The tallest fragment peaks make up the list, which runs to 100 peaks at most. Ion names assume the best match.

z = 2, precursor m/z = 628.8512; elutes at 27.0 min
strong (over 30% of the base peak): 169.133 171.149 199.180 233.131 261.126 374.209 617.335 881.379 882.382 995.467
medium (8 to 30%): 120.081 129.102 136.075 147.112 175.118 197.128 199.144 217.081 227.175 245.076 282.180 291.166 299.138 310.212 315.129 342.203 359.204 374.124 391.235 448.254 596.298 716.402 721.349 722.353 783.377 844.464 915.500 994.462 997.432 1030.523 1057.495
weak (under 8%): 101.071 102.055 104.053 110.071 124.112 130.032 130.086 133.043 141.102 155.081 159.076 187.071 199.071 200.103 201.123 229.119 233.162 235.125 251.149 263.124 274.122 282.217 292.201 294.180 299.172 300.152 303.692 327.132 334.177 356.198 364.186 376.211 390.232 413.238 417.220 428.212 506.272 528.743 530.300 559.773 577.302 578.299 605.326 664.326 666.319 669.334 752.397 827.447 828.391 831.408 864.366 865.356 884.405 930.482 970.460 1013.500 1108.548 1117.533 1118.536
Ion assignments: 175.118 -> y1+, 417.220 -> y3+, 530.300 -> y4+, 617.335 -> y5+, 716.402 -> y6+, 844.464 -> y7+, 915.500 -> y8+, 1030.523 -> y9+, 227.175 -> b2+, 342.203 -> b3+, 413.238 -> b4+, 1013.500 -> y9-NH3+, 199.180 -> a2+, 101.071 -> imm. Q
Possible peptides:
1. LLDAQVSLNQR [firm, 99%]
Molecular formula: C53H93N17O18 | Mass error: -0.5 ppm | Intensity explained: 19% | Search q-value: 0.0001
Probably mixed in: VVSSMFNTVSGK [z=2] - 147.112 -> y1+, 199.144 -> b2+, 291.166 -> y3+, 390.232 -> y4+, 605.326 -> y6+, 752.397 -> y7+, 970.460 -> y9+, 1057.495 -> y10+

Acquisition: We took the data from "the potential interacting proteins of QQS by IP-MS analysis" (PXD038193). Species sampled: Arabidopsis thaliana. Anthers at flower stages 12-15 were collected; proteins were immunoprecipitated via the FLAG or GFP tag and analysed by LC-MS/MS on an LTQ instrument. Sample conditions: material: anthers; time: flower stage 12-15; genotype: QQS overexpression (35S:QQS-Flag); extract: anti-FLAG immunoprecipitation. The proteins underwent trypsin digestion. Fragmentation was carried out by HCD, with LTQ as the instrument.